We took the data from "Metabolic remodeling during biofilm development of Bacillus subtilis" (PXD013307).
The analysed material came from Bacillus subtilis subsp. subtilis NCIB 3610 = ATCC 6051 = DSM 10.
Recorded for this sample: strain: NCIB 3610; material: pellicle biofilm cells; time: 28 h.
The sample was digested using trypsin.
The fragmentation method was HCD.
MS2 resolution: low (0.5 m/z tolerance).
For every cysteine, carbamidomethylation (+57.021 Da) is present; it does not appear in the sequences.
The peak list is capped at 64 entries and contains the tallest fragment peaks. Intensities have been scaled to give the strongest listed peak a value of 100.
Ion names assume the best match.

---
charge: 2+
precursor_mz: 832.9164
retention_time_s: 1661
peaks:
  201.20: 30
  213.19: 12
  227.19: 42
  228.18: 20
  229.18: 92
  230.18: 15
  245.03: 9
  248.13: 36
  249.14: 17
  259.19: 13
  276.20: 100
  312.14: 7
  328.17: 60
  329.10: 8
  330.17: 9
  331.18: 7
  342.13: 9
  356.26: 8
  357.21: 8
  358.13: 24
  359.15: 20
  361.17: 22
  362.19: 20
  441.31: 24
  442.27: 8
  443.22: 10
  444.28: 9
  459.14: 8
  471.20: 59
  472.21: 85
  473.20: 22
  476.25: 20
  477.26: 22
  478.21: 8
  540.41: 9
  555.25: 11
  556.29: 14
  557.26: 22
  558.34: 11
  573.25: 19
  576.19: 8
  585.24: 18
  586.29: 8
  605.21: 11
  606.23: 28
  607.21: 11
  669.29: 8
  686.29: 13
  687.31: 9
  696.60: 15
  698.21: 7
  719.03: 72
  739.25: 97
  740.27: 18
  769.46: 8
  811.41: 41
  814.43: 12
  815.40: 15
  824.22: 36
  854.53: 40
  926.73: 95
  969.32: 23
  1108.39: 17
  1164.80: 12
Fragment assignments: 201.20 is a2 | 229.18 is b2 | 259.19 is y2-NH3 | 276.20 is y2 | 328.17 is b3 | 441.31 is b4 | 442.27 is b4+i | 540.41 is b5 | 576.19 is y5 | 669.29 is y11(2+) | 696.60 is b6 | 719.03 is y12(2+) | 739.25 is y6 | 740.27 is y6+i | 811.41 is b7 | 824.22 is prec-H2O(2+) | 854.53 is y7 | 926.73 is b8 | 969.32 is y8
Candidates, best first: {"VEVIVRDDYGNETR": "99%"}
Mods: none; Share of listed intensity explained: 50%; Cleavages seen: 9 of 13; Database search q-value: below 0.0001; Protein: Bacillopeptidase F (bpr, P16397); Location: 1407-1420; Taxon: Bacillus subtilis; Observed mass: 1663.818 Da; Residues whose order the peaks leave open: V1-E2, G10-E12, T13-R14